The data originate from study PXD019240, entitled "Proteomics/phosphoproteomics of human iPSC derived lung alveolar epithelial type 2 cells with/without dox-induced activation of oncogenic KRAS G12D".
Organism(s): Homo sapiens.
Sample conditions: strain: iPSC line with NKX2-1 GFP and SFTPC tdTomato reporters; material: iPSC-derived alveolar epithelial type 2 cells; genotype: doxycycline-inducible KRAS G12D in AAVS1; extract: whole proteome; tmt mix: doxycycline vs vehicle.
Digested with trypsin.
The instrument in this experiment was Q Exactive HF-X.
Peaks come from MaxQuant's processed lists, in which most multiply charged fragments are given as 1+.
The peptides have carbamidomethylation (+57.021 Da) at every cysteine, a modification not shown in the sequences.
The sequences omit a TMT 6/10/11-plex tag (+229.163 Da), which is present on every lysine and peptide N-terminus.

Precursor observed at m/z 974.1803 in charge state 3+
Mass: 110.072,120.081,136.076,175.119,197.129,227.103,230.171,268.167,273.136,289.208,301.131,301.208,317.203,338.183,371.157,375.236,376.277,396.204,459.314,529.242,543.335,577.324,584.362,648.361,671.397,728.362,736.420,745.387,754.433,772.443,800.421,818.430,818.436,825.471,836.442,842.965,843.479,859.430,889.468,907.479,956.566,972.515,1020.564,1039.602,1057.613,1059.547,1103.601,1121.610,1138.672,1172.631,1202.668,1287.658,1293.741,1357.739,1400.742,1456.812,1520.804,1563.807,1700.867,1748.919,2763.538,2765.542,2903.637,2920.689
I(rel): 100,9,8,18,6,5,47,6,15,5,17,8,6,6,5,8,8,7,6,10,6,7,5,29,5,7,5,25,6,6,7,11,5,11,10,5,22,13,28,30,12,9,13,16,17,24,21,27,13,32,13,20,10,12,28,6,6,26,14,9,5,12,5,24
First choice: SM[Oxidation]IASTAITVHYLDLSLNPSGEVTR
Posterior probability: 0.99
PTMs: oxidation on M2; Mass error: -0.8 ppm; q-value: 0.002; Protein match: CD166 antigen (ALCAM, Q13740); Position in protein: 320-344; Organism: Homo sapiens; Stretches of unproven order: M2-I3, S5-T6, P19-E22, V23-T24
Annotation:
imm(H)	110.072
cleaved tag	230.171
y11	1172.631
b7	907.479
b4	648.361
y13	1400.742
b7-H2O	889.468
b9	1121.610
y14	1563.807
y7	745.387
y10	1059.547
b7-CH4SO	843.479
b9-H2O	1103.601
y12	1287.658
y1	175.119
b9-CH4SO	1057.613
int(HY)	301.131
int(HY-CO)	273.136
y15	1700.867
b10-H2O	1202.668
b8	1020.564
y8	859.430
b8-CH4SO	956.566
b11	1357.739
b6-H2O	818.430
b6	836.442
b11-CH4SO	1293.741
int(HYLD)	529.242
b14	1748.919
y9	972.515
imm(Y)	136.076
y3	375.236
y7-NH3	728.362
b3	577.324
b6-CH4SO	772.443
b12	1520.804
b12-CH4SO	1456.812
b1	317.203
int(TVH)	338.183
int(PSGE)	371.157
b4-CH4SO	584.362
a1	289.208
b5-CH4SO	671.397